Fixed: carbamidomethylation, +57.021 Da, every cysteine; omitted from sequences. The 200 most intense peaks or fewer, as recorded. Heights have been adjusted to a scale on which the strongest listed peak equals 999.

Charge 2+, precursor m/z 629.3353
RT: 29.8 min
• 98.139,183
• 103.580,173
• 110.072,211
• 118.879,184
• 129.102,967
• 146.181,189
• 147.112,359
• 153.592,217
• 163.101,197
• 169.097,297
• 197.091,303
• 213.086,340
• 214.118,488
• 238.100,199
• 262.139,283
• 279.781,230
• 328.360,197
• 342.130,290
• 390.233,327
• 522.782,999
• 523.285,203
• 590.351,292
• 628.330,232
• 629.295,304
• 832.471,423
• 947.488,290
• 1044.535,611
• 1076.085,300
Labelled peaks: [(522.78, "y9^2"), (129.10, "y1-H2O"), (1044.54, "y9"), (214.12, "b2"), (832.47, "y7"), (147.11, "y1"), (213.09, "int(PD)"), (390.23, "y3"), (197.09, "b2-NH3"), (590.35, "y5"), (342.13, "int(PDE)"), (947.49, "y8"), (262.14, "y2"), (523.29, "y9^2 iso1")]
Leading candidate: VNPDELSLKDK, 0.99
Modified residues: none
Formula: C54H92N14O20
Monoisotopic mass: 1256.6612 Da
Precursor error: -4.1 ppm
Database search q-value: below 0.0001
From protein: Small ribosomal subunit protein uS5 (rpsE, A0A0K2G9K2)
Neutral mass: 1256.656 Da
Order not fixed by the main ion series: V1-N2, E5-L6, S7-L8

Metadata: Organism: Nitrospira moscoviensis. Conditions of this sample: run type: fraction series; strain: M-1; genome: NZ_CP011801.1; material: cells; medium: NOB mineral salts medium with nitrite; setting: membrane bioreactor, steady state; extract: soluble protein fraction, high pH reversed-phase fractionated; fraction: high pH fraction 8. The digest was prepared with trypsin. MS used: Q Exactive.